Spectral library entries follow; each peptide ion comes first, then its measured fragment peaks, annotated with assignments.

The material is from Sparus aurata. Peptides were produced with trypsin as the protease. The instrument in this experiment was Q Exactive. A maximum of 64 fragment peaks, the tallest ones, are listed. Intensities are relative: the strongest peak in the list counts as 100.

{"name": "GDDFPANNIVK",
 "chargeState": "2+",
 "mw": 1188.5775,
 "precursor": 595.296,
 "productMz": [86.097, 120.081, 199.180, 755.440, 288.082, 510.264, 173.056, 129.102, 84.045, 397.182, 235.107, 147.113, 84.081, 378.224, 136.076, 127.050, 482.272, 461.235, 101.071, 407.156, 961.440, 102.055, 658.385, 216.098, 130.086, 187.144, 258.144, 703.358, 227.175, 389.144, 197.128, 242.150, 833.404, 609.335, 840.384, 390.128, 231.061, 486.820, 590.277, 493.238, 587.350, 637.272, 442.251, 371.135, 259.092, 592.307, 243.134, 110.561, 684.617, 215.139, 686.778, 144.407, 325.187, 239.151, 275.105, 326.170, 98.024, 581.706, 115.087, 105.319, 698.736, 166.268, 145.060, 416.352],
 "intensity": [100, 58, 52, 52, 49, 22, 21, 19, 18, 18, 15, 14, 14, 12, 12, 12, 11, 11, 11, 10, 10, 10, 10, 10, 9, 9, 9, 9, 9, 8, 8, 8, 8, 7, 7, 7, 7, 7, 6, 6, 6, 6, 6, 6, 6, 6, 6, 6, 6, 5, 5, 5, 5, 5, 5, 5, 5, 5, 5, 5, 5, 5, 5, 5],
 "assignment": ["immonium L/I", "immonium F", "", "y7", "b3", "int(PANNI)", "b2", "y1-H2O", "", "int(PANN)", "", "y1", "immonium K-NH3", "y7^2", "", "", "", "", "", "", "", "", "y6", "", "y1-NH3", "", "", "", "", "", "", "", "", "int(PANNIV)", "", "", "int(DD)", "", "", "", "y5", "", "", "", "", "", "", "", "", "", "", "", "", "", "", "", "", "", "", "", "", "", "a2", ""]}
Confidence: 99%